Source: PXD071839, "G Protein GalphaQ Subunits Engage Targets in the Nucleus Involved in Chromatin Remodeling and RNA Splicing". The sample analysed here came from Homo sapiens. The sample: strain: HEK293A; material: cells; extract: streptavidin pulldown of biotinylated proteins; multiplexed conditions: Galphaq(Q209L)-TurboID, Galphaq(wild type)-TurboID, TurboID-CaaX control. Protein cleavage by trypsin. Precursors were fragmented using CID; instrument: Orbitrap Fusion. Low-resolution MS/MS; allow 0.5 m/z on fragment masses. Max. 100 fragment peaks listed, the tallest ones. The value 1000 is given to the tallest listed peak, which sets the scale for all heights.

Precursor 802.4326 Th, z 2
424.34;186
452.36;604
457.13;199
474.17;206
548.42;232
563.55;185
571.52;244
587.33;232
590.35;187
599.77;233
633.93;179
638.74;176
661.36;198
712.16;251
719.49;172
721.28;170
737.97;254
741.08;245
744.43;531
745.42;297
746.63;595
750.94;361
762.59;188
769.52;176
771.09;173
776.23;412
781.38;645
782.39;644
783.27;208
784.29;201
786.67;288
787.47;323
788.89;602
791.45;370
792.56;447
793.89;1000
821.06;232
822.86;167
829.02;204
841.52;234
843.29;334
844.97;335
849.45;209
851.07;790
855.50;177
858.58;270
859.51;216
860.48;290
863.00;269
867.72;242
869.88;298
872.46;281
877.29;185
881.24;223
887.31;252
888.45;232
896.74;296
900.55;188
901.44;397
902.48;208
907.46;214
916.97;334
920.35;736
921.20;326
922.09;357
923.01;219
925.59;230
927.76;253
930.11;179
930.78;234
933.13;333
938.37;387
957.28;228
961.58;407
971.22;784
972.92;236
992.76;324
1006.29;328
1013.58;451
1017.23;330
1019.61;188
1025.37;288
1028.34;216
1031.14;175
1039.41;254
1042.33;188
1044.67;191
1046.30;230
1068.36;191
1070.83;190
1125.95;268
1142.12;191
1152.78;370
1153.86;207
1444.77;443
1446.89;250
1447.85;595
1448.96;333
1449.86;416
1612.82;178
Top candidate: [TMTpro]-FFFNPSAVSQR - 90%
Molecular formula: C69[13C]7H111N17[15N]2O19
Bond coverage: 4 of 10
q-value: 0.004
Taxon: Homo sapiens
Neutral mass: 1602.851 Da
Fragment annotation: [(744.43, "y7"), (858.58, "y8 +N"), (1152.78, "y10 +FF"), (452.36, "b1 +[TMTpro]-F"), (746.63, "b3 +FF"), (860.48, "b4 +N"), (1044.67, "b6 +PS"), (841.52, "y8-NH3"), (424.34, "a1"), (571.52, "a2"), (793.89, "precursor-H2O++"), (745.42, "y7 iso1"), (1153.86, "y10 iso1")]